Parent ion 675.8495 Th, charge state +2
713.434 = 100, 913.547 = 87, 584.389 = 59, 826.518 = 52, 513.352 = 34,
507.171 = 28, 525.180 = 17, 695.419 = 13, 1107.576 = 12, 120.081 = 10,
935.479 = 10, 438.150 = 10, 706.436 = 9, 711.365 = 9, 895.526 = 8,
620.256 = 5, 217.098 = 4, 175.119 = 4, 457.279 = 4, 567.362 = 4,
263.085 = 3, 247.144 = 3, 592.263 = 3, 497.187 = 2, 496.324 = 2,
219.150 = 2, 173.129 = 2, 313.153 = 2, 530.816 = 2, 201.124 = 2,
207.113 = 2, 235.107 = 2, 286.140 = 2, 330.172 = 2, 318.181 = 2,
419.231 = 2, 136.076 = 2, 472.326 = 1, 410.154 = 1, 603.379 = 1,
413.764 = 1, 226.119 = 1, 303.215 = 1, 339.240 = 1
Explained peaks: y6 (713.434) | y8 (913.547) | y5 (584.389) | y7 (826.518) | y4 (513.352) | b4-H2O (507.171) | b4 (525.180) | y6-H2O (695.419) | imm F (120.081) | b3 (438.150) | b5-H2O (620.256) | FS-H2O internal (217.098) | y1 (175.119) | y8^2 (457.279) | y5-NH3 (567.362) | a2 (263.085) | a4 (497.187) | y4-NH3 (496.324) | SL-CO internal (173.129) | y9^2 (530.816) | SL internal (201.124) | FS-CO internal (207.113) | FS internal (235.107) | a3 (410.154) | y7^2 (413.764) | y2 (303.215) | PIK internal (339.240)
Possible peptides:
1. C[+39.9949]FFSLEAPIKR (leaning, 75%)
Precursor neutral mass: 1349.684 Da

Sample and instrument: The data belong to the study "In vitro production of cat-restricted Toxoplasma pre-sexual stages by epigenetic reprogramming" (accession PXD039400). Organisms in this study: Homo sapiens and Toxoplasma gondii RH. Recorded for this sample: strain: RH AP2XII-1 mAID / AP2XI-2 mAID; material: infected human foreskin fibroblast cells; genotype: AP2XII-1 and AP2XI-2 conditional double knockdown (auxin-inducible degron); treatment: indole-3-acetic acid (AP2 depletion); time: 48 h; medium: DMEM with 10% fetal bovine serum. Peptides were generated by digestion with trypsin. The spectra were recorded on Q Exactive HF.